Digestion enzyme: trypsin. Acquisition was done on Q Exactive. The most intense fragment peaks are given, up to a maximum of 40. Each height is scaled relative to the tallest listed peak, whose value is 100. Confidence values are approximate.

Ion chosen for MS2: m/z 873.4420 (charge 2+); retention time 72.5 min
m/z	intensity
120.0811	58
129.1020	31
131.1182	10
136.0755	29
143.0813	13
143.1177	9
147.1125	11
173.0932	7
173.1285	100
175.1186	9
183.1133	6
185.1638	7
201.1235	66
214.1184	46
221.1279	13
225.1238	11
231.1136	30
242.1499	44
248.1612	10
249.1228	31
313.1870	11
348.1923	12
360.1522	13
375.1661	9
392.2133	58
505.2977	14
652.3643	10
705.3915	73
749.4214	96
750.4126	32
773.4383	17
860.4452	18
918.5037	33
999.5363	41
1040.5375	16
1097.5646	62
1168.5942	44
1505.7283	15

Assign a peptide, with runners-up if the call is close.
TVFTEAGYQPFIGSTK
Estimated probability: 99%

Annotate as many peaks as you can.
120.0811 [immonium F], 129.1020 [y1-H2O], 136.0755 [immonium Y], 147.1125 [y1], 173.1285 [a2], 183.1133 [b2-H2O], 201.1235 [b2], 221.1279 [int(FT-CO)], 231.1136 [int(FT-H2O)], 248.1612 [y2], 249.1228 [int(FT)], 348.1923 [b3], 392.2133 [y4], 505.2977 [y5], 652.3643 [y6], 749.4214 [y7], 860.4452 [y8-NH3], 1040.5375 [y9], 1097.5646 [y10], 1168.5942 [y11]

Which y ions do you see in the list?
y1, y2, y4, y5, y6, y7, y9, y10 and y11.

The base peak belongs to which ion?
What appears at m/z 173.1285 is a2, namely the first 2 residues (TV), charge 1+, minus CO.